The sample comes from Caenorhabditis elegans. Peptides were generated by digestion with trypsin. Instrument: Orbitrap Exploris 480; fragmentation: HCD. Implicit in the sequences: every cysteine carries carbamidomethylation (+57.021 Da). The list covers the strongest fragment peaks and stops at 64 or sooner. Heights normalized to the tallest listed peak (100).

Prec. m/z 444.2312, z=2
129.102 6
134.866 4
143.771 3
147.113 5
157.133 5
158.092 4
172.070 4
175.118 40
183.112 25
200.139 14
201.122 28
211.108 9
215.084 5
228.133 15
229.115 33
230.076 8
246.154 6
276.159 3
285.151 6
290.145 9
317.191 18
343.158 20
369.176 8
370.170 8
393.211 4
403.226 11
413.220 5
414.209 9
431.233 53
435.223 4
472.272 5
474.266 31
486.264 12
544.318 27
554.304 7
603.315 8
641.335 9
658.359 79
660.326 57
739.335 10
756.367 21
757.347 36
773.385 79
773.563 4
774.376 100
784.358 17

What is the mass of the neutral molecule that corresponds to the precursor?
Applying (m/z − 1.00728) × 2 yields 886.448 Da.

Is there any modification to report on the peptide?
None.

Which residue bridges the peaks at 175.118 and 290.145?
A difference of 115.027 is observed; it matches aspartate (D), residue mass 115.027.

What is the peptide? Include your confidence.
- INGEALDR (confidence 0.99)

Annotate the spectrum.
y1: 175.118
y2: 290.145
y3: 403.226
y4: 474.266
y5: 603.315
y6: 660.326
y7: 774.376
b2: 228.133
b3: 285.151
y1-NH3: 158.092
y7-H2O: 756.367
y7-NH3: 757.347
b2-NH3: 211.108
a2: 200.139
precursor-H2O++: 435.223
int(NG): 172.070
int(LD-CO): 201.122
int(LD): 229.115

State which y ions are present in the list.
y1, y2, y3, y4, y5, y6 and y7.